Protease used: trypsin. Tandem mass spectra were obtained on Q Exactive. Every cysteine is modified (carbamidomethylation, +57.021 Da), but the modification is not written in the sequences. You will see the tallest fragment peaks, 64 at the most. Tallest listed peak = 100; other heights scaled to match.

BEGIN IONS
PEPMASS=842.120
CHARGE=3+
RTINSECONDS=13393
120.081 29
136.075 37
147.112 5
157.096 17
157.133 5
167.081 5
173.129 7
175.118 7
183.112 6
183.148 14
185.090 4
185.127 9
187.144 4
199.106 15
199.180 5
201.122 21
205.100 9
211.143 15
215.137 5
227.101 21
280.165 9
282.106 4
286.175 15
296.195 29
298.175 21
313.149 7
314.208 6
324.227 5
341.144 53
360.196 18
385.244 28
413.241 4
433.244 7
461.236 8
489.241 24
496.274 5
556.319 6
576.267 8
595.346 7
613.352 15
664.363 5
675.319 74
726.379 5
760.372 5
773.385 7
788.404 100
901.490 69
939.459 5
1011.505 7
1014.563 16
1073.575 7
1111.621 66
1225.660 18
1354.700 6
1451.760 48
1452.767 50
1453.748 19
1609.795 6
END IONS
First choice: VTIALDPSLYPENPLIIWENAR [0.99]
Modifications: none | Molecular formula: C117H182N28O34 | Monoisotopic mass: 2523.3373 Da | Bonds covered: 15 of 21 | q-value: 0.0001
Assignments: {"136.075": "imm(Y)", "157.096": "int PS-CO", "157.133": "int IA-CO", "167.081": "int PS-H2O", "173.129": "a2", "175.118": "y1", "183.112": "b2-H2O", "183.148": "int PL-CO", "185.090": "int PS", "185.127": "int IA", "187.144": "int TI-CO", "199.106": "int PE-CO", "201.122": "b2", "211.143": "int PL", "215.137": "int TI", "227.101": "int PE", "280.165": "int PSL-H2O", "286.175": "int TIA", "296.195": "b3-H2O", "298.175": "int PSL", "314.208": "b3", "324.227": "int PLI", "341.144": "int PEN", "360.196": "y3", "385.244": "b4", "413.241": "int IALD", "461.236": "int PSLY", "489.241": "y4", "556.319": "y9²⁺", "595.346": "b6-H2O", "613.352": "b6", "664.363": "int PENPLI", "675.319": "y5", "726.379": "y12²⁺", "788.404": "y6", "901.490": "y7", "1014.563": "y8", "1073.575": "b10", "1111.621": "y9", "1225.660": "y10", "1354.700": "y11", "1451.760": "y12", "1452.767": "y12+i"}